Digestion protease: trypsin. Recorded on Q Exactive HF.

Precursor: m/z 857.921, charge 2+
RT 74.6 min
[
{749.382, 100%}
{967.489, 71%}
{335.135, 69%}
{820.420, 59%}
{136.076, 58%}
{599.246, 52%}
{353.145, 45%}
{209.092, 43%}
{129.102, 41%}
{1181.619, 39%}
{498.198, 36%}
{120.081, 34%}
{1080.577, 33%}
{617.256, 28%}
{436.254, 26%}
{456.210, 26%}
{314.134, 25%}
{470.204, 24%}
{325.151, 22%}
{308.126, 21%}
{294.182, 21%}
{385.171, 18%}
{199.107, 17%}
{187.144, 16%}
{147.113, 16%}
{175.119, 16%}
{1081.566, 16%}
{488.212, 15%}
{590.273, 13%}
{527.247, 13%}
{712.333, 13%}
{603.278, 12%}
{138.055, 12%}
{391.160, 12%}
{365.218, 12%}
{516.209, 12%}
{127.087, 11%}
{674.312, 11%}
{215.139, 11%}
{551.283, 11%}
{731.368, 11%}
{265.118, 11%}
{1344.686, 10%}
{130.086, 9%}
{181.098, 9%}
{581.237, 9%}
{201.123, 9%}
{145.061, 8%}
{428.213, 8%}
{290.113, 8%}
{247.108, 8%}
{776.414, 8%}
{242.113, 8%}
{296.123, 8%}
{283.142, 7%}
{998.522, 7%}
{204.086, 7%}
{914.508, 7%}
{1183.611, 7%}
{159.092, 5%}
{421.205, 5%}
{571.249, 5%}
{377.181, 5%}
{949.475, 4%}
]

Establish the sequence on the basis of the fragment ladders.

Precursor neutral mass is 1713.827 Da (m/z 857.921, charge state 2+).

y ions, from the C-terminus, starting at water plus a proton (19.018):
y1 147.113: +128.095 = K
y2 294.182: +147.069 = F
y3 365.218: +71.036 = A
y4 436.254: +71.036 = A
y5 551.283: +115.029 = D
y7 749.382: +198.099 = a gap that could be P + T
y8 820.420: +71.038 = A
y9 967.489: +147.069 = F
y10 1080.577: +113.088 = L/I
y11 1181.619: +101.042 = T
y12 1344.686: +163.067 = Y
MH+ minus the last y ion: 370.15 = a gap, not read here

These singly charged ions give only part of the sequence: {370.15}YTLFA{198.099}DAAFK. Mass does not tell L from I, so L stands for either.

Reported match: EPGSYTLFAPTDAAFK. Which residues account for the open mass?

370.15 = EPGS (calculated 370.149)
198.099 = PT (calculated 198.100)
Total: 1713.825 Da calculated, 1713.827 Da from the precursor.

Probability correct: 0.95
Ions assigned: 120.081 [F immonium], 129.102 [y1-18], 130.086 [y1-17], 136.076 [Y immonium], 145.061 [GS internal], 147.113 [y1], 187.144 [TL-28 internal], 199.107 [a2], 209.092 [b2-18], 215.139 [TL internal], 242.113 [PGS internal], 247.108 [YT-18 internal], 265.118 [YT internal], 290.113 [GSY-18 internal], 294.182 [y2], 296.123 [PTD-18 internal], 308.126 [GSY internal], 314.134 [PTD internal], 353.145 [b4-18], 365.218 [y3], 385.171 [APTD internal], 436.254 [y4], 456.210 [PTDAA internal], 516.209 [b5-18], 551.283 [y5], 603.278 [PTDAAF internal], 617.256 [b6-18], 731.368 [y7-18], 749.382 [y7], 820.420 [y8], 949.475 [y9-18], 967.489 [y9], 1080.577 [y10], 1181.619 [y11], 1344.686 [y12]